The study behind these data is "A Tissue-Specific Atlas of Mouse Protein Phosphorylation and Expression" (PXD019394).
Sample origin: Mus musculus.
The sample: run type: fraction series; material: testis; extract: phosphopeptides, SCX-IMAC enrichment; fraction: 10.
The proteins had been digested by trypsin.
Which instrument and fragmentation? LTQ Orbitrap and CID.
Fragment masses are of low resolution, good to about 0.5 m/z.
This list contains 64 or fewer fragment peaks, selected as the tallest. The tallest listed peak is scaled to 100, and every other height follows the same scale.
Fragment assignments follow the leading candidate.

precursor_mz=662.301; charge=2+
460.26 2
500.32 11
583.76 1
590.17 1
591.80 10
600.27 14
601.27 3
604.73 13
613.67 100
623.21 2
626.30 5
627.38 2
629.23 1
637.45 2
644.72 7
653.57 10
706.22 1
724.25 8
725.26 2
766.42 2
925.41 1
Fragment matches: 460.26 -> y4 | 724.25 -> y6 | 600.27 -> b5 | 626.30 -> y6-H3PO4 | 766.42 -> b7-H3PO4 | 613.67 -> p-H3PO4 2+ | 653.57 -> p-H2O 2+ | 601.27 -> b5 iso1 | 627.38 -> y6-H3PO4 iso1 | 725.26 -> y6 iso1
Call: ISQRDPS[Phospho]PESK
P(correct): 0.90
PTMs: phosphorylation on S7
Formula: C51H87N16O23P
Calculated mass: 1322.5868 Da
Backbone bonds with an ion: 2 of 10
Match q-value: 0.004
Protein: Polyhomeotic-like protein 3 (Phc3, Q8CHP6)
Protein positions: 255-265
Organism: Mus musculus
Measured neutral mass: 1322.587 Da
Residues the ladder does not order: I1-D5, P6-S7, P8-K11